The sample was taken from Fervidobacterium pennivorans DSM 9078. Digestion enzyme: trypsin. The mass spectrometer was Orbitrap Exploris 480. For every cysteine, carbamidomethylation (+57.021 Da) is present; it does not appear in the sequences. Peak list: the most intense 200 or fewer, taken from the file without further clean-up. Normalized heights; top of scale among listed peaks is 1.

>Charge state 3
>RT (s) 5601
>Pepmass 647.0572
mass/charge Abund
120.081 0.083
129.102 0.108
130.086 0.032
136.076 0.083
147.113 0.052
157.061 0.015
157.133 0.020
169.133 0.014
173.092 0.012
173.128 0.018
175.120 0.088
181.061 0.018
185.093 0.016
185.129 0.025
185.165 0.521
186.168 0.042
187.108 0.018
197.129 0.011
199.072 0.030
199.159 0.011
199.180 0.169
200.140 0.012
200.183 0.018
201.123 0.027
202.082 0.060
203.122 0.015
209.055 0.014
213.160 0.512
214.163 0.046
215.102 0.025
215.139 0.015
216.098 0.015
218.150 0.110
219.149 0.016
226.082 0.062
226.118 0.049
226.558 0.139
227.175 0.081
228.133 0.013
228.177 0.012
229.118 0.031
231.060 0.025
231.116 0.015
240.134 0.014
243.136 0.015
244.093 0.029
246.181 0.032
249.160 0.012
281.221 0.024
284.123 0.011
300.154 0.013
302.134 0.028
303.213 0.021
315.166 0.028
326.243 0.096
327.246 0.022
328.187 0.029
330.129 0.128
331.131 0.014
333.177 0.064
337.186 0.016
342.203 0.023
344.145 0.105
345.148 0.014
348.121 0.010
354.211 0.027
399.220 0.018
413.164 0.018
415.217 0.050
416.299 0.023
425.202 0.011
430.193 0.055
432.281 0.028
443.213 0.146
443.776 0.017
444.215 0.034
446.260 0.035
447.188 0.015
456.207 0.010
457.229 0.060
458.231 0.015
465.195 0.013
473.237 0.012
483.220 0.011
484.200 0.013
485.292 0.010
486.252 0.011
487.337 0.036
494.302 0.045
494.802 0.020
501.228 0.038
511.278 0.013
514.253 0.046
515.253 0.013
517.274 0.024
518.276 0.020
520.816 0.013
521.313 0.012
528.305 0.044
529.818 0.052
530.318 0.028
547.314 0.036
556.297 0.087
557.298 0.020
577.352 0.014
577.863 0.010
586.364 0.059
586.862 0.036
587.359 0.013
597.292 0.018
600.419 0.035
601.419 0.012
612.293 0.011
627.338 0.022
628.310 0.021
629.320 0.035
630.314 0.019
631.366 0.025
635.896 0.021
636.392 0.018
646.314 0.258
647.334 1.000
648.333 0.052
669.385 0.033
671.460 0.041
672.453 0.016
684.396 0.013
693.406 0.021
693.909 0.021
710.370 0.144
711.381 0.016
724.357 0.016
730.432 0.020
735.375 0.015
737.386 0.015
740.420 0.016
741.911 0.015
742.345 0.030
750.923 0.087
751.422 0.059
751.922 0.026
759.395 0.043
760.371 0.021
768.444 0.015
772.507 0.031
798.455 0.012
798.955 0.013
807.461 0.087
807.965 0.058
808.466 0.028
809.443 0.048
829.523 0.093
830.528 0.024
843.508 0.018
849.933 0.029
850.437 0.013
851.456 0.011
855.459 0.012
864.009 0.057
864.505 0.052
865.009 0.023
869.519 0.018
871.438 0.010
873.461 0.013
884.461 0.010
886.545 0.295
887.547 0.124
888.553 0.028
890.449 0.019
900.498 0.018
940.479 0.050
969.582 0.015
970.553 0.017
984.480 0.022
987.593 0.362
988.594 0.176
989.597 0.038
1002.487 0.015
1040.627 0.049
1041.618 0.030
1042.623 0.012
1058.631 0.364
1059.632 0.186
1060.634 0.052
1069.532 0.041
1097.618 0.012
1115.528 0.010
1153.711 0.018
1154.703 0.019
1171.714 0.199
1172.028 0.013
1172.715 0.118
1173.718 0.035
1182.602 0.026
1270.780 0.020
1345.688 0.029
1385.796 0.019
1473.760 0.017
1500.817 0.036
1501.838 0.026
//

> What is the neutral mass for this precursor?
It comes to 1938.150 Da, via (m/z − 1.00728) × 3.

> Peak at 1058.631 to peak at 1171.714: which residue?
Here the gap is 113.083, a match for leucine or isoleucine (L/I) with its residue mass of 113.084.

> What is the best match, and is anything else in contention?
VLIIDDVLATGGTALALKR
Certainty: 99%

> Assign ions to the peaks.
157.133	internal LA-CO
173.092	internal AT
175.120	y1+
185.129	internal LA
185.165	a2+
186.168	a2+ M+1
187.108	internal DV-CO
199.180	internal LI-CO
200.140	y3-NH3++
200.183	internal LI-CO M+1
201.123	internal ID-CO
213.160	b2+
214.163	b2+ M+1
215.102	internal DV
216.098	internal TGG
227.175	internal LI
228.177	internal LI M+1
229.118	internal ID
231.060	internal DD
303.213	y2+
326.243	b3+
327.246	b3+ M+1
328.187	internal DVL
330.129	internal DDV
331.131	internal DDV M+1
342.203	internal IID
344.145	internal IDD
345.148	internal IDD M+1
399.220	internal DVLA
416.299	y3+
443.213	internal IDDV
443.776	y9++
444.215	internal IDDV M+1
457.229	internal IIDD
458.231	internal IIDD M+1
485.292	y10-H2O++
487.337	y4+
494.302	y10++
494.802	y10++ M+1
520.816	y11-H2O++
521.313	y11-H2O++ M+1
529.818	y11++
530.318	y11++ M+1
577.352	y12-H2O++
586.364	y12++
586.862	y12++ M+1
587.359	y12++ M+2
600.419	y5+
601.419	y5+ M+1
635.896	y13++
636.392	y13++ M+1
669.385	b6+
671.460	y6+
684.396	y14-H2O++
693.406	y14++
693.909	y14++ M+1
741.911	y15-H2O++
750.923	y15++
751.422	y15++ M+1
751.922	y15++ M+2
768.444	b7+
772.507	y7+
798.455	y16-H2O++
798.955	y16-NH3++
807.461	y16++
807.965	y16++ M+1
808.466	y16++ M+2
829.523	y8+
830.528	y8+ M+1
864.009	y17++
864.505	y17++ M+1
865.009	y17++ M+2
869.519	y9-NH3+
886.545	y9+
887.547	y9+ M+1
888.553	y9+ M+2
969.582	y10-H2O+
970.553	y10-NH3+
987.593	y10+
988.594	y10+ M+1
989.597	y10+ M+2
1040.627	y11-H2O+
1041.618	y11-NH3+
1042.623	y11-NH3+ M+1
1058.631	y11+
1059.632	y11+ M+1
1060.634	y11+ M+2
1153.711	y12-H2O+
1154.703	y12-NH3+
1171.714	y12+
1172.715	y12+ M+1
1173.718	y12+ M+2
1270.780	y13+
1385.796	y14+
1500.817	y15+

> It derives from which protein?
Adenine phosphoribosyltransferase (apt, H9UDI3), residues 114 to 132.

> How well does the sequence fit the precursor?
Since the calculated m/z is 647.0577, the error works out to -0.8 ppm.

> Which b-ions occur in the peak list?
b2, b3, b6 and b7.